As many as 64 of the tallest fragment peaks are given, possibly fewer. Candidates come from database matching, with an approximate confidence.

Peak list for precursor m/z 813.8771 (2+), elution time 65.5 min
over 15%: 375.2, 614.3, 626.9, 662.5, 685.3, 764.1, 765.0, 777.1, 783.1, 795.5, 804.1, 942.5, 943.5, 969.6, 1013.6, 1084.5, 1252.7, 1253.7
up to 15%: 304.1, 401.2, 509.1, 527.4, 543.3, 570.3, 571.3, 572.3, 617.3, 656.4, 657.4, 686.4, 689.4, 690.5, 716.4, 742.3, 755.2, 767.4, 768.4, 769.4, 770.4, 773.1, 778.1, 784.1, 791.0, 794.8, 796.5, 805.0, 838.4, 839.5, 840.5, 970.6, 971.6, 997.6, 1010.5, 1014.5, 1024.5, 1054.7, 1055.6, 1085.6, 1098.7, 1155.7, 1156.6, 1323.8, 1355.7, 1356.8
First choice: C(+71.04)EAPAAAPEVSEEPR (prob. 0.75)
Precursor neutral mass: 1625.740 Da
Ions assigned:
ion	m/z
b2	304.1
b3	375.2
y3	401.2
b5	543.3
b6	614.3
y5	617.3
y12^2+	626.9
y13^2+	662.5
b7	685.3
b7 iso1	686.4
y6	716.4
y8	942.5
y8 iso1	943.5
b10	1010.5
y9	1013.6
y9 iso1	1014.5
y10	1084.5
y10 iso1	1085.6
y11	1155.7
y11 iso1	1156.6
y12	1252.7
y12 iso1	1253.7
y13	1323.8
b13	1355.7
b13 iso1	1356.8

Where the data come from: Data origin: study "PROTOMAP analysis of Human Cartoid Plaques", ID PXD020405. The sample analysed here came from Homo sapiens. Proteins were cut into peptides with trypsin. Peptide fragmentation: CID. MS2 resolution: low (0.5 m/z tolerance).